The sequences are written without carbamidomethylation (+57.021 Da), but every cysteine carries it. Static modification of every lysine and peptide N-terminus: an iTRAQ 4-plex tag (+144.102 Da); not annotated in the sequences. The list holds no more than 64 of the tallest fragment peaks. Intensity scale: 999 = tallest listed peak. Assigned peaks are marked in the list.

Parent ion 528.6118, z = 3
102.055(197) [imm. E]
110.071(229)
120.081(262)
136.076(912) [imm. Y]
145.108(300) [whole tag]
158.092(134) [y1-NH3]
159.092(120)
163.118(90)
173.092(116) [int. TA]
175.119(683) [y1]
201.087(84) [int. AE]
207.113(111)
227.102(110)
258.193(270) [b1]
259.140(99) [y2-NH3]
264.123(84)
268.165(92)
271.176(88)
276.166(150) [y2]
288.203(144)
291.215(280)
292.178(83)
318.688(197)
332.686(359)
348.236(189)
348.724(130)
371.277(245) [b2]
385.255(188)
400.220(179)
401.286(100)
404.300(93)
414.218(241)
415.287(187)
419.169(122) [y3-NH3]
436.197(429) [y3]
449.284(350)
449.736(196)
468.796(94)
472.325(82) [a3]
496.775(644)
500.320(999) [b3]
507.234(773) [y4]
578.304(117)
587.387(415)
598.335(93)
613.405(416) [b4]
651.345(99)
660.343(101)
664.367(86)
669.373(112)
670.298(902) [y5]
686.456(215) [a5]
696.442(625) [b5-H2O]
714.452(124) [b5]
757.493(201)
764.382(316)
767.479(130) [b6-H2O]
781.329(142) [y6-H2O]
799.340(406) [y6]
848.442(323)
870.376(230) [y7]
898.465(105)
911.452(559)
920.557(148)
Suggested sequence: LIELTAEYACTR
P(correct): 99%
Modified residues: only the fixed ones
Molecular formula: C66[13C]3H114N17[15N]O22S
Calculated mass: 1582.8147 Da
Precursor error: -0.7 ppm
Matched intensity: 54%
Cleavages seen: 11 of 11
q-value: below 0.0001
From protein: Complex I assembly factor ACAD9, mitochondrial (Acad9, Q8JZN5)
Residues: 322-333
Neutral mass: 1582.814 Da
Residues whose order the peaks leave open: none

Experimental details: Source organism: Mus musculus. Sample details: material: sperm; itraq mix: Cmtm4 knockout and wild type. The peptides come from proteins digested with trypsin. The experiment used Q Exactive as its mass spectrometer.